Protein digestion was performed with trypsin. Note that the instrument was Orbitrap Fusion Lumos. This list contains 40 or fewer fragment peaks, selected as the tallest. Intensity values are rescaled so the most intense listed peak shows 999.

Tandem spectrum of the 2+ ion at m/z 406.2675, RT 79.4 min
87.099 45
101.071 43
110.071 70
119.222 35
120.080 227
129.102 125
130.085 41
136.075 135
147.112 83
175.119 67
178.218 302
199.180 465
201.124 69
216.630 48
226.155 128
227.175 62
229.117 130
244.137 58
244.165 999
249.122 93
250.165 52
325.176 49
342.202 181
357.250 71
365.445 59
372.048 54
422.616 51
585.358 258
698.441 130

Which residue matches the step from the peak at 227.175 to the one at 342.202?
Gap: 115.027 | Match: aspartate (D) | Residue mass: 115.027

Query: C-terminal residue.
K, that is, lysine.

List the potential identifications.
IIDLLPK
Confidence: 95%

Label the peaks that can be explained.
y1-H2O 129.102; y1-NH3 130.085; y1 147.112; a2 199.180; internal ID-CO 201.124; y2-H2O 226.155; b2 227.175; internal ID 229.117; y2 244.165; b3 342.202; y3 357.250; y5 585.358; y6 698.441

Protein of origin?
Inhibitor of nuclear factor kappa-B kinase subunit alpha (CHUK, O15111), residues 618 to 624; number of other genes with the same peptide: 2.

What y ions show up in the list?
y1, y2, y3, y5 and y6.